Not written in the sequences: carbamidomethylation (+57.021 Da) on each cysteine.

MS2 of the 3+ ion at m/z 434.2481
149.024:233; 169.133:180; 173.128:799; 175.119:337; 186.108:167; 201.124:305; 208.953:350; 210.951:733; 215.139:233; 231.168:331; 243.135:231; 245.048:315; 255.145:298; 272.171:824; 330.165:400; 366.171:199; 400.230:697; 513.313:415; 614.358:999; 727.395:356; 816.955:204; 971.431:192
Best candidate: ISLEIMTLQPR, near certain
PTMs: none
Molecular formula: C57H101N15O17S
Monoisotopic mass: 1299.7221 Da
Share of listed intensity explained: 67%
Bond coverage: 6 of 10
Source protein: Flotillin-2 (FLOT2, Q14254)
Annotated peaks:
mz,ion
173.128,a2
175.119,y1
201.124,b2
215.139,internal TL
243.135,internal LE
255.145,y2-NH3
272.171,y2
330.165,internal SLE
400.230,y3
513.313,y4
614.358,y5
727.395,y6-H2O

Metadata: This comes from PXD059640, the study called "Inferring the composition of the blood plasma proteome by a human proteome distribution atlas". Organism of origin: Homo sapiens. The digesting enzyme was trypsin. Fragmentation was carried out by HCD, with Q Exactive as the instrument.